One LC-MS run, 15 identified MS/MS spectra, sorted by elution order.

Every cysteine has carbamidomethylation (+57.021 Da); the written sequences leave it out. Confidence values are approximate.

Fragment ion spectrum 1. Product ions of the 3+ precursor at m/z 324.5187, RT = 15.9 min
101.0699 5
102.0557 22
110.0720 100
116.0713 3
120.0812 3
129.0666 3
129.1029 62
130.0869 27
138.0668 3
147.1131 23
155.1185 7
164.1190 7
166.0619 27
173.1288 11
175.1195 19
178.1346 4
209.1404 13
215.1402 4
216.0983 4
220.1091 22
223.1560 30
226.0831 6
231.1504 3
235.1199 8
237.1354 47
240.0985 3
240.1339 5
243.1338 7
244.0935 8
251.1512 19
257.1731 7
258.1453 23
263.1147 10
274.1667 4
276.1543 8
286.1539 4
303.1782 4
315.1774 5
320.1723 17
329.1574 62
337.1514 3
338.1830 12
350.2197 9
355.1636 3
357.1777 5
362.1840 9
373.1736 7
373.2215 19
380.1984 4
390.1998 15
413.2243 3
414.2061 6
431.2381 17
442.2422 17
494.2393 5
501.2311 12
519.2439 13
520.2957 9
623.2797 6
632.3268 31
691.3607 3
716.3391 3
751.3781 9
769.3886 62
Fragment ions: [(175.1195, "y1"), (303.1782, "y2"), (431.2381, "y3"), (329.1574, "b3"), (442.2422, "b4"), (286.1539, "y2-NH3"), (413.2243, "y3-H2O"), (414.2061, "y3-NH3"), (101.0699, "imm(Q)")]
Best match: RGDIVQQR
How sure: 0.90
Elemental formula: C39H70N16O13
Mass error: +3.5 ppm
Explained intensity: 15%
Stretches of unproven order: R1-D3
Probably co-isolated: TVHIENEK (3+), giving y1 147.1131, y2 276.1543, b3 338.1830, y3 390.1998, y4 519.2439, y5 632.3268, y6 769.3886

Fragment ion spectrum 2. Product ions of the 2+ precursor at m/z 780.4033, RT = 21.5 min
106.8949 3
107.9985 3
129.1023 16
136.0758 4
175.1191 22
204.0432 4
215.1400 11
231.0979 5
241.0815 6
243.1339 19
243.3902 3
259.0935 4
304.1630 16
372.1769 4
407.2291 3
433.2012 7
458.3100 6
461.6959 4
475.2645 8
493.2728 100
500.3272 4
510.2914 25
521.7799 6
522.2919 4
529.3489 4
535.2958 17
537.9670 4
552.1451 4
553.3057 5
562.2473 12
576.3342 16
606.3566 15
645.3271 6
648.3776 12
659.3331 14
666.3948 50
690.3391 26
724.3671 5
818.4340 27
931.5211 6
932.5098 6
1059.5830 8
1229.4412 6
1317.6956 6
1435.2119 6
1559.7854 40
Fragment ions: [(175.1191, "y1"), (304.1630, "y2"), (433.2012, "y3"), (562.2473, "y4"), (690.3391, "y5"), (818.4340, "y6"), (931.5211, "y7"), (1059.5830, "y8"), (659.3331, "y10^2"), (243.1339, "b2"), (372.1769, "b3"), (521.7799, "y8-NH3^2"), (215.1400, "a2"), (1559.7854, "precursor")]
Best match: IEEEQLKKEEER
How sure: 0.99
Elemental formula: C65H110N18O26
Mass error: +5.2 ppm
Explained intensity: 37%
Stretches of unproven order: I1-E2

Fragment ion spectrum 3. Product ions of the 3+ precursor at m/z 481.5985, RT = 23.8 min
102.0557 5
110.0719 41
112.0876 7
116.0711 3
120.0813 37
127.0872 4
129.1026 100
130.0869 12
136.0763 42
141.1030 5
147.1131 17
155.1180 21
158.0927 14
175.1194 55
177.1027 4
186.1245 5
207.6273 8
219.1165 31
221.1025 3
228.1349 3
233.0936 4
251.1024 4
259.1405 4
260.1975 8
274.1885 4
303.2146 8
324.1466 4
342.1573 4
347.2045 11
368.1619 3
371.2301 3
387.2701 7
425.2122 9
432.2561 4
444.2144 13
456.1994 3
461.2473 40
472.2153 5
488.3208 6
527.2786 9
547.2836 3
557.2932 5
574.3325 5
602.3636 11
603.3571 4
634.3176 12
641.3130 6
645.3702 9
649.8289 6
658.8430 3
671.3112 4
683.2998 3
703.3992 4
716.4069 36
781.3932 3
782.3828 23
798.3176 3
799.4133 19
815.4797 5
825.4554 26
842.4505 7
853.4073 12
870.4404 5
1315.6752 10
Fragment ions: [(147.1131, "y1"), (260.1975, "y2"), (703.3992, "y6"), (186.1245, "b2"), (527.2786, "b5"), (641.3130, "b6"), (129.1026, "y1-H2O"), (130.0869, "y1-NH3"), (371.2301, "y3-H2O"), (102.0557, "imm(E)"), (110.0719, "imm(H)"), (120.0813, "imm(F)")]
Best match: GKGFHNVADKELK
How sure: 0.99
Elemental formula: C64H103N19O19
Mass error: +4.1 ppm
Explained intensity: 31%
Stretches of unproven order: G1-K2, G3-H5, A8-E11
Probably co-isolated: M(+15.99)VNNTLVR (2+), giving y1 175.1194, y2 274.1885, y3 387.2701, y4 488.3208, y5 602.3636, y6 716.4069, y7 815.4797

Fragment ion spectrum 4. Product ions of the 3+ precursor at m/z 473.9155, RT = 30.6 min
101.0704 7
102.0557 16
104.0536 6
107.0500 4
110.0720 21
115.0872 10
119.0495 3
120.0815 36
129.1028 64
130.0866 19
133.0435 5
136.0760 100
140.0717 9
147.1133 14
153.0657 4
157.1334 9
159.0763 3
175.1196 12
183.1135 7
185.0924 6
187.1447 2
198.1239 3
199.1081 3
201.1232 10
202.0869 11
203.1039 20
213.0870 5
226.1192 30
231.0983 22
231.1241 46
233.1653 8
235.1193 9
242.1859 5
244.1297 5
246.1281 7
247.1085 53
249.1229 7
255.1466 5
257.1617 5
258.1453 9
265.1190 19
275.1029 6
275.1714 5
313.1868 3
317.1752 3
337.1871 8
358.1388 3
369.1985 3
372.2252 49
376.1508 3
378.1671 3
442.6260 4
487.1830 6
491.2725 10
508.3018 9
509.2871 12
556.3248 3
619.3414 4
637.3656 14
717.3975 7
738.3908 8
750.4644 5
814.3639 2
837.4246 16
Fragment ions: [(147.1133, "y1"), (275.1714, "y2"), (372.2252, "y3"), (509.2871, "y4"), (255.1466, "y4^2"), (750.4644, "y6"), (129.1028, "y1-H2O"), (130.0866, "y1-NH3"), (257.1617, "y2-H2O"), (258.1453, "y2-NH3"), (491.2725, "y4-H2O"), (275.1029, "b2-H2O"), (376.1508, "b3-H2O"), (102.0557, "a1"), (265.1190, "a2"), (198.1239, "internal PQ-CO"), (203.1039, "internal TE-CO"), (213.0870, "internal TE-H2O"), (226.1192, "internal PQ"), (231.0983, "internal TE"), (235.1193, "internal HP"), (242.1859, "internal LK"), (378.1671, "internal TEF"), (101.0704, "imm(Q)"), (110.0720, "imm(H)"), (120.0815, "imm(F)"), (136.0760, "imm(Y)")]
Best match: EYTEFLKHPQK
How sure: 0.99
Elemental formula: C66H98N16O19
Mass error: +3.7 ppm
Explained intensity: 61%
Stretches of unproven order: E1-F5, L6-K7

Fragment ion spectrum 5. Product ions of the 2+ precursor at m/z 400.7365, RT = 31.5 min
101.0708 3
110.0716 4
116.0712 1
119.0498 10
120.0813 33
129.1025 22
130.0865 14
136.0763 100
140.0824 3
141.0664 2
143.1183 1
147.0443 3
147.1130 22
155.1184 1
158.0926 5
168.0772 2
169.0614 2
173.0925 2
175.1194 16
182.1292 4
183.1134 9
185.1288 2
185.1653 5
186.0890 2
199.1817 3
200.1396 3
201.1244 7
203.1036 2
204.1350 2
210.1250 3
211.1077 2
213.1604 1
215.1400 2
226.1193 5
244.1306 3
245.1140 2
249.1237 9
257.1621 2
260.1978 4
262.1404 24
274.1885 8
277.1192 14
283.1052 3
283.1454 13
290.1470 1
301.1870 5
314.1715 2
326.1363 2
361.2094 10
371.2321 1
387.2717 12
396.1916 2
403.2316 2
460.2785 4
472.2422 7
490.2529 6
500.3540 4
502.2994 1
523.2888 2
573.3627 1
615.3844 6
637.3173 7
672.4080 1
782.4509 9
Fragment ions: [(175.1194, "y1"), (274.1885, "y2"), (387.2717, "y3"), (500.3540, "y4"), (615.3844, "y5"), (672.4080, "y6"), (186.0890, "b2"), (257.1621, "y2-NH3"), (168.0772, "b2-H2O"), (169.0614, "b2-NH3"), (283.1052, "b3-H2O"), (396.1916, "b4-H2O"), (101.0708, "a1"), (158.0926, "a2")]
Best match: QGDLLVR
How sure: 0.90
Elemental formula: C34H61N11O11
Mass error: +4.0 ppm
Explained intensity: 15%
Stretches of unproven order: none

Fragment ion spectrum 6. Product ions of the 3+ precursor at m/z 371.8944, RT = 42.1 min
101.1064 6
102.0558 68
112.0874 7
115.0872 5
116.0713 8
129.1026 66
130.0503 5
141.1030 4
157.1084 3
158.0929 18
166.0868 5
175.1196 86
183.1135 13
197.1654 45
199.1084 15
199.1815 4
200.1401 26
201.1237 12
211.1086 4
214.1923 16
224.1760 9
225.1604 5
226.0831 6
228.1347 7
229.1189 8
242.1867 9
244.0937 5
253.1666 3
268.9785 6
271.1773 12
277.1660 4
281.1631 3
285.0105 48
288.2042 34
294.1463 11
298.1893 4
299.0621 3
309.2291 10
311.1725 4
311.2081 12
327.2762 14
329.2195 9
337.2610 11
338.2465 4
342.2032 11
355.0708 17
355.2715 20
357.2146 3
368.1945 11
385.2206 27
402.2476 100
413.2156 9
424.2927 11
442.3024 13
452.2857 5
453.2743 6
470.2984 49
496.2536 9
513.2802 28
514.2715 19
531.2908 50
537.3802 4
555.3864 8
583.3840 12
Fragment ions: [(175.1196, "y1"), (288.2042, "y2"), (402.2476, "y3"), (531.2908, "y4"), (242.1867, "b2"), (355.2715, "b3"), (470.2984, "b4"), (583.3840, "b5"), (157.1084, "y1-H2O"), (158.0929, "y1-NH3"), (271.1773, "y2-NH3"), (385.2206, "y3-NH3"), (513.2802, "y4-H2O"), (224.1760, "b2-H2O"), (225.1604, "b2-NH3"), (337.2610, "b3-H2O"), (338.2465, "b3-NH3"), (452.2857, "b4-H2O"), (453.2743, "b4-NH3"), (101.1064, "a1"), (214.1923, "a2"), (327.2762, "a3"), (442.3024, "a4"), (555.3864, "a5"), (200.1401, "internal NI-CO"), (201.1237, "internal ID-CO"), (226.0831, "internal EN-H2O"), (228.1347, "internal NI"), (229.1189, "internal ID"), (244.0937, "internal EN"), (342.2032, "internal IID"), (102.0558, "imm(E)"), (112.0874, "imm(R-NH3)")]
Best match: KIIDLENIR
How sure: 0.99
Elemental formula: C49H88N14O15
Mass error: +5.4 ppm
Explained intensity: 65%
Stretches of unproven order: K1-I2

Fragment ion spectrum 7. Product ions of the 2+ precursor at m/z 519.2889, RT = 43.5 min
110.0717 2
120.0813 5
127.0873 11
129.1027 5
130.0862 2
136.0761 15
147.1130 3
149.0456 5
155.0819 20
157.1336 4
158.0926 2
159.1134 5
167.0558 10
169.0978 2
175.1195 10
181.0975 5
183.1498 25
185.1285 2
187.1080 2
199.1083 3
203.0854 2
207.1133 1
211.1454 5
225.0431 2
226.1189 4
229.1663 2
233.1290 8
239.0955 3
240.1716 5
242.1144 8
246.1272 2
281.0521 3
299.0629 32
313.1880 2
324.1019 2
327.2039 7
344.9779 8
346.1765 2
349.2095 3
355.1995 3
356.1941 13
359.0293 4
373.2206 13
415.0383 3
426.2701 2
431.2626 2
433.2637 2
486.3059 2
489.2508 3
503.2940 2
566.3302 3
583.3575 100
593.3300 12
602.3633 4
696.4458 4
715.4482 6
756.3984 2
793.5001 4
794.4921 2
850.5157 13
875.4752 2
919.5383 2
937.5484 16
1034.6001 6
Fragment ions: [(147.1130, "y1"), (349.2095, "y3"), (593.3300, "y5"), (756.3984, "y6"), (185.1285, "b2"), (129.1027, "y1-H2O"), (130.0862, "y1-NH3"), (157.1336, "a2"), (120.0813, "imm(F)"), (136.0761, "imm(Y)")]
Best match: IAPYPFTTK
How sure: 0.90
Elemental formula: C51H76N10O13
Mass error: +3.8 ppm
Explained intensity: 12%
Stretches of unproven order: I1-A2, P5-F6
Probably co-isolated: VSGPIPLPTR (2+), giving y1 175.1195, b2 187.1080, y3 373.2206, y4 486.3059, y5 583.3575, y6 696.4458, y8 850.5157, y9 937.5484

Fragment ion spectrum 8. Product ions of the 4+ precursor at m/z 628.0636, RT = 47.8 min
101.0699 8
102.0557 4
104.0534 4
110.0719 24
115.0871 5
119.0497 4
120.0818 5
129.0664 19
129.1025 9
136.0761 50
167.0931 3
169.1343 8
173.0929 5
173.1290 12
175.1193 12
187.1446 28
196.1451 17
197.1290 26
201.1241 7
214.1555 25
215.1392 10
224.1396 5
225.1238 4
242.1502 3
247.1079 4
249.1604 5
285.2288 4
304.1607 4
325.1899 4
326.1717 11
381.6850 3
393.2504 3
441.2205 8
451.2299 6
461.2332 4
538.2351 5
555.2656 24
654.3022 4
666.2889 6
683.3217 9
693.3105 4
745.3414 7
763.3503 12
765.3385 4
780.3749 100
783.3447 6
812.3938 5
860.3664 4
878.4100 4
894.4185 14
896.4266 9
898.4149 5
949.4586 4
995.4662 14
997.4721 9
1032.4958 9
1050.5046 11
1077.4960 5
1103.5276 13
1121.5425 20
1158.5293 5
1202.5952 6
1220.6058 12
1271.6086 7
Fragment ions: [(175.1193, "y1"), (304.1607, "y2"), (441.2205, "y3"), (555.2656, "y4"), (683.3217, "y5"), (780.3749, "y6"), (894.4185, "y7"), (995.4662, "y8"), (1158.5293, "y9"), (1271.6086, "y10"), (242.1502, "b2"), (538.2351, "y4-NH3"), (666.2889, "y5-NH3"), (763.3503, "y6-NH3"), (381.6850, "y6-H2O^2"), (224.1396, "b2-H2O"), (225.1238, "b2-NH3"), (325.1899, "b3-H2O"), (326.1717, "b3-NH3"), (812.3938, "b8-H2O"), (949.4586, "b9-H2O"), (1050.5046, "b10-H2O"), (1121.5425, "b11-H2O"), (1220.6058, "b12-H2O"), (101.0699, "a1"), (214.1555, "a2"), (173.0929, "internal TA"), (187.1446, "internal IT-CO"), (197.1290, "internal IT-H2O"), (215.1392, "internal IT"), (102.0557, "imm(E)"), (104.0534, "imm(M)"), (110.0719, "imm(H)"), (136.0761, "imm(Y)")]
Best match: QITLEGMGHTAVLYTNPQNHER
How sure: 0.99
Elemental formula: C107H169N33O35S
Mass error: +2.9 ppm
Explained intensity: 71%
Stretches of unproven order: Q1-I2, T3-V12

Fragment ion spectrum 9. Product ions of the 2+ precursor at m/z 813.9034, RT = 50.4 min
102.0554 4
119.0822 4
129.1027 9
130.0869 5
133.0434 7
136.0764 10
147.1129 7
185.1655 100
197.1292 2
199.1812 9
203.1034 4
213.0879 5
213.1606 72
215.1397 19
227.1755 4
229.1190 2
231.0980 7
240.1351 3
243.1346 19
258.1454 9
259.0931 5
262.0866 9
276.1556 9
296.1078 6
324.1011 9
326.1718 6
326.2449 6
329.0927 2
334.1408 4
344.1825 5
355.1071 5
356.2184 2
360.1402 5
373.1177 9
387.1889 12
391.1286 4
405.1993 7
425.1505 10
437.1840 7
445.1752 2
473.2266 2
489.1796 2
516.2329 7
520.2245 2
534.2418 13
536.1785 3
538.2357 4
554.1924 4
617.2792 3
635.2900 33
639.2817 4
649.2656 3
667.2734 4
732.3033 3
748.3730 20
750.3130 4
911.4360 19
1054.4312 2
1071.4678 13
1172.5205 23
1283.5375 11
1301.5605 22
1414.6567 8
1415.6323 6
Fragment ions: [(147.1129, "y1"), (276.1556, "y2"), (405.1993, "y3"), (534.2418, "y4"), (635.2900, "y5"), (748.3730, "y6"), (911.4360, "y7"), (1071.4678, "y8"), (1172.5205, "y9"), (1301.5605, "y10"), (1414.6567, "y11"), (213.1606, "b2"), (326.2449, "b3"), (129.1027, "y1-H2O"), (130.0869, "y1-NH3"), (258.1454, "y2-H2O"), (387.1889, "y3-H2O"), (516.2329, "y4-H2O"), (617.2792, "y5-H2O"), (185.1655, "a2"), (197.1292, "internal LT-H2O"), (199.1812, "internal II-CO"), (203.1034, "internal ET-CO"), (213.0879, "internal ET-H2O"), (215.1397, "internal LT"), (227.1755, "internal II"), (231.0980, "internal ET"), (243.1346, "internal IE"), (259.0931, "internal EE"), (262.0866, "internal TC"), (296.1078, "internal CY-CO"), (324.1011, "internal CY"), (326.1718, "internal IET-H2O"), (344.1825, "internal IET"), (356.2184, "internal IIE"), (360.1402, "internal TEE"), (373.1177, "internal ETC-H2O"), (391.1286, "internal ETC"), (425.1505, "internal TCY"), (437.1840, "internal CYL"), (473.2266, "internal LTEE"), (538.2357, "internal TCYL"), (554.1924, "internal ETCY"), (102.0554, "imm(E)"), (133.0434, "imm(C(cam))"), (136.0764, "imm(Y)")]
Best match: VIIETCYLTEEEK
How sure: 0.99
Elemental formula: C71H115N15O26S
Mass error: +3.9 ppm
Explained intensity: 90%
Stretches of unproven order: V1-I2

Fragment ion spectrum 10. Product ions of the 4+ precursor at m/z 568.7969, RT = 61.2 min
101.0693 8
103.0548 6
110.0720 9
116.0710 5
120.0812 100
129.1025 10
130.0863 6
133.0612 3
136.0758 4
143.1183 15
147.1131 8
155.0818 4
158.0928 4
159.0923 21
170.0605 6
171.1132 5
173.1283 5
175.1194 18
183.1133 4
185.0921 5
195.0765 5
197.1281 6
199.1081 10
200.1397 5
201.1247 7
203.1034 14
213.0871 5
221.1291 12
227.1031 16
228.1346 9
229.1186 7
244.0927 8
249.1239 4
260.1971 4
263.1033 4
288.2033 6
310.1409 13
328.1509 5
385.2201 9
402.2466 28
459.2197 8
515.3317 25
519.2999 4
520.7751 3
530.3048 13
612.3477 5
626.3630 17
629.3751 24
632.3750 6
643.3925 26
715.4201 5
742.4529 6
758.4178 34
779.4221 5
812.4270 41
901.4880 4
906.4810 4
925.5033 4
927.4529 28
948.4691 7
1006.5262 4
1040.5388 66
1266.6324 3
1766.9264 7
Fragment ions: [(175.1194, "y1"), (288.2033, "y2"), (402.2466, "y3"), (515.3317, "y4"), (643.3925, "y5"), (758.4178, "y6"), (1006.5262, "y8"), (229.1186, "b2"), (612.3477, "b5"), (812.4270, "b7"), (925.5033, "b8"), (1040.5388, "b9"), (520.7751, "b9^2"), (1266.6324, "b11"), (158.0928, "y1-NH3"), (385.2201, "y3-NH3"), (626.3630, "y5-NH3"), (927.4529, "b16-NH3^2"), (201.1247, "a2"), (185.0921, "internal DP-CO"), (199.1081, "internal PE-CO"), (200.1397, "internal NL-CO"), (213.0871, "internal DP"), (221.1291, "internal TF-CO"), (227.1031, "internal PE"), (228.1346, "internal NL"), (244.0927, "internal DQ"), (249.1239, "internal TF"), (263.1033, "internal FD"), (310.1409, "internal PET-H2O"), (328.1509, "internal PET"), (120.0812, "imm(F)")]
Best match: IDNLRAEIDPETFDQLNIR
How sure: 0.99
Elemental formula: C98H158N28O34
Mass error: +3.9 ppm
Explained intensity: 69%
Stretches of unproven order: I1-D2, N3-R5, A6-E7, P10-E11, T12-F13

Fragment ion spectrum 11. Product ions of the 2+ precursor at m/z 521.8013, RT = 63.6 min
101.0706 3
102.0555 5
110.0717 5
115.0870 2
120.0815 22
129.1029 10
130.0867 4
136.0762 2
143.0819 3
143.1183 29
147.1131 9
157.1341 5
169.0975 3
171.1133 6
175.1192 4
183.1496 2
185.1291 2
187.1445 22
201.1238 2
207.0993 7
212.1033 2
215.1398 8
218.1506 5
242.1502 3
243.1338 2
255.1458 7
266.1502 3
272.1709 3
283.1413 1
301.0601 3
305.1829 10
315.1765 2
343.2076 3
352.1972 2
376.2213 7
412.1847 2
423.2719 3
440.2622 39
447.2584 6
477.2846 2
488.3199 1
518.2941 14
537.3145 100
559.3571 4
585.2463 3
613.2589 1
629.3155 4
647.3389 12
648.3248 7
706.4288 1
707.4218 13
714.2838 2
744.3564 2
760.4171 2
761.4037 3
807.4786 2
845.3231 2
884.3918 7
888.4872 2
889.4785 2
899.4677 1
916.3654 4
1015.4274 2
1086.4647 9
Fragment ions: [(147.1131, "y1"), (215.1398, "b2"), (129.1029, "y1-H2O"), (130.0867, "y1-NH3"), (187.1445, "a2")]
Best match: TLPLLDGWK
How sure: 0.85
Elemental formula: C50H79N11O13
Mass error: +2.1 ppm
Explained intensity: 11%
Stretches of unproven order: T1-L2, P3-W8
Probably co-isolated: GIFAHNDEMALGAIEAAASAK (4+), giving b2 171.1133, y2 218.1506, y3 305.1829, y4 376.2213, y5 447.2584, y6 518.2941, y7 647.3389, y8 760.4171, b8 884.3918, b9 1015.4274, b10 1086.4647

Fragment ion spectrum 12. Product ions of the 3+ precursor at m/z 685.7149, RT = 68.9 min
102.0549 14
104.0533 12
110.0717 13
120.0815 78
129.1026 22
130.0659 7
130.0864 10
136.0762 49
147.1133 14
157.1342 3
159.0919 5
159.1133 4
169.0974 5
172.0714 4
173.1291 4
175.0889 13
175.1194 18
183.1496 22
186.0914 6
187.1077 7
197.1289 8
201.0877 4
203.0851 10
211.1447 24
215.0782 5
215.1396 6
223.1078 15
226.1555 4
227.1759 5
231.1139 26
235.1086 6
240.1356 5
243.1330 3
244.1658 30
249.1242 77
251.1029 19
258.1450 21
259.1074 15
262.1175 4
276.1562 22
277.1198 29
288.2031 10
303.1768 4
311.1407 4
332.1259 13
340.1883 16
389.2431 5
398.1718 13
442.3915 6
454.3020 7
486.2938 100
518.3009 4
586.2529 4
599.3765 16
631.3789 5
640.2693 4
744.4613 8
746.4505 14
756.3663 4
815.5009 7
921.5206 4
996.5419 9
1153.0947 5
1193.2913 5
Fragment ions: [(175.1194, "y1"), (288.2031, "y2"), (631.3789, "y5"), (744.4613, "y6"), (815.5009, "y7"), (756.3663, "b7"), (102.0549, "imm(E)"), (110.0717, "imm(H)"), (120.0815, "imm(F)")]
Best match: TAFHEAVNLGSLAIITEIR
How sure: 0.90
Elemental formula: C92H151N25O28
Mass error: +3.3 ppm
Explained intensity: 17%
Stretches of unproven order: T1-V7, N8-L12, I15-E17
Probably co-isolated: EFVSYFLPIEK (2+), giving y1 147.1133, y2 276.1562, b2 277.1198, y3 389.2431, y4 486.2938, y5 599.3765, y6 746.4505, y8 996.5419

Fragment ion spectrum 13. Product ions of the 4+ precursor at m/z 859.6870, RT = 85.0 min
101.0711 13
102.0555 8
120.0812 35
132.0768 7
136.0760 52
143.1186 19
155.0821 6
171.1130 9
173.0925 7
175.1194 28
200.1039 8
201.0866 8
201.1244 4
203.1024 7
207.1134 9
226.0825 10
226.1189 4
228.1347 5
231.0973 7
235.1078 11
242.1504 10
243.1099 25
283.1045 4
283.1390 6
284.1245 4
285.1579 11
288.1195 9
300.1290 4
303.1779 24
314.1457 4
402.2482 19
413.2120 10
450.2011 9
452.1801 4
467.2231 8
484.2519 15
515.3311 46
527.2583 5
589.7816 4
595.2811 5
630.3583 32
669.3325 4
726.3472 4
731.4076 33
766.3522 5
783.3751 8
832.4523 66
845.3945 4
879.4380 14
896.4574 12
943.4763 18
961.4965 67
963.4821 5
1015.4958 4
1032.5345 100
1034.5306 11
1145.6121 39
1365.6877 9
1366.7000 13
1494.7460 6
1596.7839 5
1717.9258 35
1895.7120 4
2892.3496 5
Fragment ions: [(175.1194, "y1"), (303.1779, "y2"), (402.2482, "y3"), (515.3311, "y4"), (630.3583, "y5"), (731.4076, "y6"), (832.4523, "y7"), (961.4965, "y8"), (1032.5345, "y9"), (1145.6121, "y10"), (1494.7460, "y13"), (171.1130, "b2"), (285.1579, "b3"), (413.2120, "b4"), (484.2519, "b5"), (669.3325, "b7"), (783.3751, "b8"), (896.4574, "b9"), (467.2231, "b5-NH3"), (766.3522, "b8-NH3"), (879.4380, "b9-NH3"), (143.1186, "a2"), (155.0821, "internal AT-H2O"), (173.0925, "internal AT"), (200.1039, "internal QA"), (201.0866, "internal AE"), (203.1024, "internal TT"), (207.1134, "internal SF-CO"), (228.1347, "internal LN"), (231.0973, "internal TE"), (235.1078, "internal SF"), (242.1504, "internal IQ"), (243.1099, "internal NQ"), (288.1195, "internal TEG"), (300.1290, "internal GQN"), (314.1457, "internal NQA"), (101.0711, "imm(Q)"), (102.0555, "imm(E)"), (120.0812, "imm(F)"), (136.0760, "imm(Y)")]
Best match: GLNQAGQNIQNGVSFIQATEGYLAETTDIVQR
How sure: 0.99
Elemental formula: C147H235N43O52
Mass error: +3.6 ppm
Explained intensity: 81%
Stretches of unproven order: G1-L2, G6-Q7, Q10-T19, E20-Y22

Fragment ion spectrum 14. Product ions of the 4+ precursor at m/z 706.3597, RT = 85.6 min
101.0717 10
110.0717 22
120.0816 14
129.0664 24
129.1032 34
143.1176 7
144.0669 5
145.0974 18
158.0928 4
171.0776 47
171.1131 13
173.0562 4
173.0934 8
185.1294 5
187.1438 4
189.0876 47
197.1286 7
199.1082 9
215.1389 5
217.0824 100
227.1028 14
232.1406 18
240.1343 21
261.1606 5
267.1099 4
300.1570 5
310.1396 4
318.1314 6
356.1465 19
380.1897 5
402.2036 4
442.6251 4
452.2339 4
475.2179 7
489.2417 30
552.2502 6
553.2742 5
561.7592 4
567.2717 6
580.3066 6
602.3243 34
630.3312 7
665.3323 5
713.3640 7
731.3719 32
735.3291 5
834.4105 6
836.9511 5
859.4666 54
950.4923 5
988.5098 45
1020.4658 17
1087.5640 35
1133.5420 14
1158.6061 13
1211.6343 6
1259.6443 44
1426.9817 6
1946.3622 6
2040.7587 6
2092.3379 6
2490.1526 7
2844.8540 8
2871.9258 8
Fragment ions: [(232.1406, "y2"), (489.2417, "y5"), (602.3243, "y6"), (731.3719, "y7"), (859.4666, "y8"), (988.5098, "y9"), (1087.5640, "y10"), (1158.6061, "y11"), (1259.6443, "y12"), (630.3312, "y12^2"), (950.4923, "y18^2"), (217.0824, "b2"), (318.1314, "b3"), (158.0928, "y1-NH3"), (713.3640, "y7-H2O"), (189.0876, "a2"), (101.0717, "internal GA-CO"), (129.0664, "internal GA"), (143.1176, "internal AV-CO"), (145.0974, "internal TA-CO"), (171.1131, "internal AV"), (173.0934, "internal TA"), (185.1294, "internal AL"), (187.1438, "internal IT-CO"), (197.1286, "internal IT-H2O"), (199.1082, "internal TP"), (215.1389, "internal IT"), (227.1028, "internal PE"), (267.1099, "internal HE"), (300.1570, "internal DAL"), (356.1465, "internal PEE"), (380.1897, "internal EIH"), (735.3291, "internal PEEIHE"), (110.0717, "imm(H)")]
Best match: TDTPEEIHEVDALITAVEKEIGAEGR
How sure: 0.90
Elemental formula: C120H196N32O46
Mass error: +4.1 ppm
Explained intensity: 70%
Stretches of unproven order: T1-D2, P4-H8, E9-I14, G22-E24, G25-R26

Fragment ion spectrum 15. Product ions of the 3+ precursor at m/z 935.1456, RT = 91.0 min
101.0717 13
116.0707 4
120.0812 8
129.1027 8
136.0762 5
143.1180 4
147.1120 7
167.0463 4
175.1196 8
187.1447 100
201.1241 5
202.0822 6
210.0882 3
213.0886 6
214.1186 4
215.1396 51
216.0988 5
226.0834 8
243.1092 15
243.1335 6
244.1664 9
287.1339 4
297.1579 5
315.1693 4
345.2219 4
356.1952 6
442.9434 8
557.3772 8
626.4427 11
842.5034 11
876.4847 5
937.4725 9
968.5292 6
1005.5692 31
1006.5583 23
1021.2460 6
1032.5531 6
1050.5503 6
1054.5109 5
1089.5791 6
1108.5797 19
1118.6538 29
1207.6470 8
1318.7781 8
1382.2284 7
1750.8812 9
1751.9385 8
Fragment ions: [(175.1196, "y1"), (345.2219, "y3"), (557.3772, "y5"), (1108.5797, "y10"), (1207.6470, "y11"), (216.0988, "b2"), (937.4725, "b9"), (1050.5503, "b10"), (1032.5531, "b10-H2O"), (101.0717, "imm(Q)"), (120.0812, "imm(F)")]
Best match: SQIAHGETLLETANMVSFMADVIGIR
How sure: 0.90
Elemental formula: C121H199N33O39S2
Mass error: +3.8 ppm
Explained intensity: 18%
Stretches of unproven order: S1-Q2, I3-L9, E11-M15, S17-D21, V22-I23, G24-I25

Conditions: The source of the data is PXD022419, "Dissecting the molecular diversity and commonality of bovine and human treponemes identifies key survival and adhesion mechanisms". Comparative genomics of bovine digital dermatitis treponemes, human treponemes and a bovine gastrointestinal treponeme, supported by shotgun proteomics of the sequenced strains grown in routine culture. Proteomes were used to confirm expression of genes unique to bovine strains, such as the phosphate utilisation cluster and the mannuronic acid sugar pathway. Sample conditions: material: cell pellet. The peptides come from proteins digested with trypsin. The instrument was Q Exactive.